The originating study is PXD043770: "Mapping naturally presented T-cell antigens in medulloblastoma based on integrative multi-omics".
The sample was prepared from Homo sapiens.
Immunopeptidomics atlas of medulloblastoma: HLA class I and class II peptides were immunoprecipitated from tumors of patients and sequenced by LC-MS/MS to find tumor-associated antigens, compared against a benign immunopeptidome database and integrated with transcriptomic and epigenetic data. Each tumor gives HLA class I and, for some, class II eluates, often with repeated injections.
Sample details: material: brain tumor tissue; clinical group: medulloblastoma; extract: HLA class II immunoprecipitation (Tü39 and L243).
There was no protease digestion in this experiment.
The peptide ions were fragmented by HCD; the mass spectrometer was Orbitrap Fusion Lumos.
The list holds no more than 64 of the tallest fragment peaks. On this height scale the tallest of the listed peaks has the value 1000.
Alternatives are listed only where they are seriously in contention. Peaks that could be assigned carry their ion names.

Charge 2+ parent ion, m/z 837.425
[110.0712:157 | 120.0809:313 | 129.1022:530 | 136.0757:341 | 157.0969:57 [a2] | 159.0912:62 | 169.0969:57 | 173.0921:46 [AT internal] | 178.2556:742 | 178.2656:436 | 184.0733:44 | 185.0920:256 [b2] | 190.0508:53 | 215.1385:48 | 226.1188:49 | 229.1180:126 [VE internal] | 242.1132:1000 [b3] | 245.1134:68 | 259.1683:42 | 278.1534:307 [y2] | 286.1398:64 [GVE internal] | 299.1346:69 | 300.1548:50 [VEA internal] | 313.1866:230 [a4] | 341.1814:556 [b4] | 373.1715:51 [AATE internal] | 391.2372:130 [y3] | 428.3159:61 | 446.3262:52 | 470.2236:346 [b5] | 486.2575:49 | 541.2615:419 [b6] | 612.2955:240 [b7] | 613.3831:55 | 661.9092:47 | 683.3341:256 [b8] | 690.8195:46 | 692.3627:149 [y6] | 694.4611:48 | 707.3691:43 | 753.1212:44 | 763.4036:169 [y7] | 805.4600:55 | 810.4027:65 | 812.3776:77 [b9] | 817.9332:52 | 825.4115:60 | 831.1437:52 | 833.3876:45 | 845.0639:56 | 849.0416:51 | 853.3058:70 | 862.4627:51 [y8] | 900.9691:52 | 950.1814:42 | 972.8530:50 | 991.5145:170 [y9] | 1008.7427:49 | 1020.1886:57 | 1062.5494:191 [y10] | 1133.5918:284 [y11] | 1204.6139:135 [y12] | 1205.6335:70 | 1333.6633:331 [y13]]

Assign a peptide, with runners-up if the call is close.
(+42.01)-AAGVEAAAEVAATEIKM
How sure: 99%